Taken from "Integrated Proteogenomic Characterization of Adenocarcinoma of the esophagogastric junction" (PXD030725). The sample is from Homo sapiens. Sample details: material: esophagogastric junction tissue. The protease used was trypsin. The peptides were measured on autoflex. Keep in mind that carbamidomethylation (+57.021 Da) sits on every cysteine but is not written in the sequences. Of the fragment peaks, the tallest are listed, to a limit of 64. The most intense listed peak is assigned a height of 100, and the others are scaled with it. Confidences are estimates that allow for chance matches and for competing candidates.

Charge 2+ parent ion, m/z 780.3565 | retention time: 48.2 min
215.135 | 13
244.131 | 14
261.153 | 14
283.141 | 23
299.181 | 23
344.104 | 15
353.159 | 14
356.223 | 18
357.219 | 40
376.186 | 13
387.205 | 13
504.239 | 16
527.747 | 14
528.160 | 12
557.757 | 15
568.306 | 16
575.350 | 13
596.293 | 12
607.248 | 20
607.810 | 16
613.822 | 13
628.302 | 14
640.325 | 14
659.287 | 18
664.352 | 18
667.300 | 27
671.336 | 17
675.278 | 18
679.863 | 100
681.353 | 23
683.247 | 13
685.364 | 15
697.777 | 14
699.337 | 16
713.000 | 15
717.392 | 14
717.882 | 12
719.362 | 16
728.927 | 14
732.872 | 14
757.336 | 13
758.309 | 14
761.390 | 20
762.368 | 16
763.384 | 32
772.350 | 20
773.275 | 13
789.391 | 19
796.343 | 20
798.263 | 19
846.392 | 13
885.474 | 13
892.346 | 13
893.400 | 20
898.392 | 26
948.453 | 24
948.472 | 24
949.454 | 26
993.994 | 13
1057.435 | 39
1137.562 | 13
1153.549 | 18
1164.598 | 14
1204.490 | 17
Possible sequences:
1. IELFCTEYQN(+0.98)NK - more likely than not, 80%
2. IELFCTEYQNN(+0.98)K - less likely, 15%
The peaks do not settle the modification site.
Source protein: COMM domain-containing protein 3 (COMMD3, Q9UBI1); Protein positions: 97-108
Matched peaks under the best match: 261.153 (y2); 376.186 (y3); 504.239 (y4); 667.300 (y5); 796.343 (y6); 1057.435 (y8); 1204.490 (y9); 659.287 (y10^2); 356.223 (b3); 893.400 (b7); 244.131 (y2-NH3)